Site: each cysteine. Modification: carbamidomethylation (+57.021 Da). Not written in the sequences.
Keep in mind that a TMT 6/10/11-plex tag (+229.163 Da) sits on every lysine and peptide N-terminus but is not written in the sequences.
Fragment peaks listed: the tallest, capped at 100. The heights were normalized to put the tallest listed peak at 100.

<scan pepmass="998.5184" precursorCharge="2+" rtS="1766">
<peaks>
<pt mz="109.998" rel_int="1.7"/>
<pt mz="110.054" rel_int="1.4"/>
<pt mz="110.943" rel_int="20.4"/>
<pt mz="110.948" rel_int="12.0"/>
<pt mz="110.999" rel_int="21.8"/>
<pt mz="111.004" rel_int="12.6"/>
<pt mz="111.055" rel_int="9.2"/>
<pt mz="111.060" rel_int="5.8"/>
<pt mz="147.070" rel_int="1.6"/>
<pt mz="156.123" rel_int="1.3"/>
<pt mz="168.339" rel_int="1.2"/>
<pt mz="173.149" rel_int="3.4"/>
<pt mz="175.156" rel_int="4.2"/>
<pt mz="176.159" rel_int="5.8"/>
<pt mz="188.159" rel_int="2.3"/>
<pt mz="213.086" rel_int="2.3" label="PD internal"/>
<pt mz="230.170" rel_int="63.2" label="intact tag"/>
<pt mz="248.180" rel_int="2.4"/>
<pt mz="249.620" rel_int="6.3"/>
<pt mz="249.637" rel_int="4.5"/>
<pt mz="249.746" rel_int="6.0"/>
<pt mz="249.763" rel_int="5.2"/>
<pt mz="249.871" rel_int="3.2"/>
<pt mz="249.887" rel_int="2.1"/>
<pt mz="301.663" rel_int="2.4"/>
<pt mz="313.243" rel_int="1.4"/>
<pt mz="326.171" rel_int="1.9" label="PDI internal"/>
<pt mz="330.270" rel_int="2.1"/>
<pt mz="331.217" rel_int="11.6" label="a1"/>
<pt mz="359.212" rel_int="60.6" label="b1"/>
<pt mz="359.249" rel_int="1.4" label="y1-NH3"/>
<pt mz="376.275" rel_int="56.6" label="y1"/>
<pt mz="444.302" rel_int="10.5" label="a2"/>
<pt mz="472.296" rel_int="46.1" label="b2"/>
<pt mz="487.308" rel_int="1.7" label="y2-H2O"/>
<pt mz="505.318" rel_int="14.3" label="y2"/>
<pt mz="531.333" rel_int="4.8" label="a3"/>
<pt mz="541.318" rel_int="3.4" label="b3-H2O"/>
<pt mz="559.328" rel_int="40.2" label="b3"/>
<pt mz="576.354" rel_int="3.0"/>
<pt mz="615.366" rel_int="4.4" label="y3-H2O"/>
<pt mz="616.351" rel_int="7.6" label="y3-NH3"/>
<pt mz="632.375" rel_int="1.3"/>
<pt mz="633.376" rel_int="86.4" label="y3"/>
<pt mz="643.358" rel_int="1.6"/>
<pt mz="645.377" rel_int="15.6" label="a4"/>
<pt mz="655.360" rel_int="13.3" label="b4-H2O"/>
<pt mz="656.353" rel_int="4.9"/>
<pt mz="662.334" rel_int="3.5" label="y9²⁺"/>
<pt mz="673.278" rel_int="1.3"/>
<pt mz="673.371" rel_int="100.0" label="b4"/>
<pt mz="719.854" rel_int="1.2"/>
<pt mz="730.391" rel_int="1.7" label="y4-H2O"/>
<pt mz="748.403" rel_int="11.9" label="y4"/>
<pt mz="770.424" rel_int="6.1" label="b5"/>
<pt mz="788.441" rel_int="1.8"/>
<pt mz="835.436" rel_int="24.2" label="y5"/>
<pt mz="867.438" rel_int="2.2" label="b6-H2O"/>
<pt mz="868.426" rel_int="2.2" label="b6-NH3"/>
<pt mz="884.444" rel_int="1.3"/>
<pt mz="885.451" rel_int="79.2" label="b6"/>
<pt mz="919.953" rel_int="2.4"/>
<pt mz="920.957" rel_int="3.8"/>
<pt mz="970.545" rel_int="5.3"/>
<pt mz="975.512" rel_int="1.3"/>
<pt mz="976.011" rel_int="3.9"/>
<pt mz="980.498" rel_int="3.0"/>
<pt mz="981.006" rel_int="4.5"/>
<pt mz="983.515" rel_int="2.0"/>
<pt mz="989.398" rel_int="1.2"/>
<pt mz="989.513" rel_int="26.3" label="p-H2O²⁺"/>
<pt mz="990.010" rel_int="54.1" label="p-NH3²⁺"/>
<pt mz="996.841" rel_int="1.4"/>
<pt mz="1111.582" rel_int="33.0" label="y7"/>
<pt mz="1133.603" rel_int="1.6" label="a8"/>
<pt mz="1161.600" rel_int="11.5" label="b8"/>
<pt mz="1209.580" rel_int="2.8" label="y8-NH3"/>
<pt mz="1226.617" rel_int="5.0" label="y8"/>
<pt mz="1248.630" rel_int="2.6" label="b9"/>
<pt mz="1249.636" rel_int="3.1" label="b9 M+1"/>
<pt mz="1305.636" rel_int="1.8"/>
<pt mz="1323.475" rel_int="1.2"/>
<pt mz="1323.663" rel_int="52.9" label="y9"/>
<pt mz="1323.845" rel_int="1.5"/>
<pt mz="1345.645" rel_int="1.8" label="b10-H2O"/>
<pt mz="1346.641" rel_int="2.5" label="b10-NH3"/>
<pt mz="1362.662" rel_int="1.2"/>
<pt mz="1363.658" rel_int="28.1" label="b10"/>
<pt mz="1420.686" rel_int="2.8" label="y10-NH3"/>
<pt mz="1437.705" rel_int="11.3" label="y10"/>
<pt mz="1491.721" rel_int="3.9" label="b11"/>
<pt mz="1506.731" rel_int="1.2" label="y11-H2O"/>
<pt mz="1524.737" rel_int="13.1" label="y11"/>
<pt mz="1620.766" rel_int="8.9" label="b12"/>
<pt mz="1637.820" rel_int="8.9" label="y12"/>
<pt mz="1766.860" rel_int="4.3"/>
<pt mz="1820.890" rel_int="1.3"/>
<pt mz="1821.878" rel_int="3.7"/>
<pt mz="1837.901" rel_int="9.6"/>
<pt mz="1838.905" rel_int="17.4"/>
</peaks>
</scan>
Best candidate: ELSNPDIYSDQEK (0.99)
Modifications: only the fixed ones
Chemical formula: C81[13C]8H140N18[15N]2O31
Monoisotopic mass: 1995.0202 Da
Explained intensity: 81%
From protein: Peptide chain release factor 1 (prfA, A0ABX6NIM8)
Taxon: Oceanidesulfovibrio marinus
Observed mass: 1995.022 Da

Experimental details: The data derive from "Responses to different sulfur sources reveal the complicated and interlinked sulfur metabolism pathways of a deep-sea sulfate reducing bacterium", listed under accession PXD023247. Derived from Oceanidesulfovibrio marinus. Experimental condition: run type: fraction series; strain: CS1; material: cells. Peptides were generated by digestion with trypsin. MS instrument: Q Exactive Plus | fragmentation: HCD.